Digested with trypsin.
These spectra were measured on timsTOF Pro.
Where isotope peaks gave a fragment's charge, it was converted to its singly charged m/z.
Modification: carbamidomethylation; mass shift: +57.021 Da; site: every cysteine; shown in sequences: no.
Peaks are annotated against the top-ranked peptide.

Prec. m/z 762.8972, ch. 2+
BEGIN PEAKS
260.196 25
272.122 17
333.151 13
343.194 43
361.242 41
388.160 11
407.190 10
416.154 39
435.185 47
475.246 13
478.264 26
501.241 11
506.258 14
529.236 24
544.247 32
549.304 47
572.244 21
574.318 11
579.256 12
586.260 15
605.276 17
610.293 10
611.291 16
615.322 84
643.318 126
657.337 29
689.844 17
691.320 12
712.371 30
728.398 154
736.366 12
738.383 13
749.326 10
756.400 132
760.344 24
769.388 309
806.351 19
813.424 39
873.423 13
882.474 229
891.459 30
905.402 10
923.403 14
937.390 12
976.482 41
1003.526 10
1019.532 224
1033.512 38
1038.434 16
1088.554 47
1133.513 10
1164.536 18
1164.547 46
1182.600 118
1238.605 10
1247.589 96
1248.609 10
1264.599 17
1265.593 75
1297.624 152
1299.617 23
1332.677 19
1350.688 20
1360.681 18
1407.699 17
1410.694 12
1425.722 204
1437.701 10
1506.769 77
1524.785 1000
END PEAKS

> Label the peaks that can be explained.
260.20 = y2; 361.24 = y3; 549.30 = y5; 712.37 = y6; 769.39 = y7; 882.47 = y8; 1019.53 = y9; 1182.60 = y10; 1297.62 = y11; 1425.72 = y12; 343.19 = b3; 506.26 = b4; 643.32 = b5; 756.40 = b6; 813.42 = b7; 976.48 = b8; 1033.51 = b9; 1164.55 = b10; 1265.59 = b11; 689.84 = b12++; 1407.70 = y12-H2O; 738.38 = b6-H2O; 1247.59 = b11-H2O; 1360.68 = b12-H2O; 478.26 = a4; 615.32 = a5; 1524.79 = prec; 407.19 = internal KDY; 416.15 = internal DYH; 529.24 = internal DYHL; 544.25 = internal KDYH

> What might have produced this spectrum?
VKDYHLGYGMTIK (almost certain, 99%)

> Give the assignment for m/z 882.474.
The m/z 882.474 peak is y8, meaning the last 8 residues (LGYGMTIK), charge 1+.

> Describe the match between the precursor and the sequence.
The theoretical value, m/z 762.8976, yields a relative error of -0.5 ppm.